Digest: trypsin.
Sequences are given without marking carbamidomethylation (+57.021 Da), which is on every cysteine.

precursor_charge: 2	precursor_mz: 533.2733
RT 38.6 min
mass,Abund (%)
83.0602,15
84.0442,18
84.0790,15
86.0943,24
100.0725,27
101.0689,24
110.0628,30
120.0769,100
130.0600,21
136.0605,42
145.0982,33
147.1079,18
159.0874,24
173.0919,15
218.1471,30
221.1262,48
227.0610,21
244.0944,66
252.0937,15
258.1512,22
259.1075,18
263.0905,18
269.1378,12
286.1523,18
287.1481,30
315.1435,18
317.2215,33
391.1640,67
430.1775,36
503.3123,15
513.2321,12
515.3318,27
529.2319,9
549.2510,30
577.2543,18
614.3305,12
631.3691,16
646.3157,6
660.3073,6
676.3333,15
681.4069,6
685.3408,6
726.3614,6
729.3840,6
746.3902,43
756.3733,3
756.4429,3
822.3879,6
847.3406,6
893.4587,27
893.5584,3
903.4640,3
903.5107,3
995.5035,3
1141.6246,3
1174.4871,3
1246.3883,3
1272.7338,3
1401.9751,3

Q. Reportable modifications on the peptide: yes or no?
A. Nope.

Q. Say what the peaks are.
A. 84.0442 = imm Q-NH3, 84.0790 = imm K-NH3, 101.0689 = imm Q, 145.0982 = a2, 147.1079 = y1, 173.0919 = b2, 218.1471 = y2, 317.2215 = y3, 391.1640 = internal FDQ, 430.1775 = internal DQW, 503.3123 = y4, 577.2543 = internal FDQW, 614.3305 = y5-NH3, 631.3691 = y5, 729.3840 = y6-NH3, 746.3902 = y6, 893.4587 = y7

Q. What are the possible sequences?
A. ATFDQWVAK
Assignment confidence: 0.99
Other candidates: none found

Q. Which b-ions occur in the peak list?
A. b2.

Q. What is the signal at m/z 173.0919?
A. m/z 173.0919: b2, the first 2 residues (AT), charge 1+.

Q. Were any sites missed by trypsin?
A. None.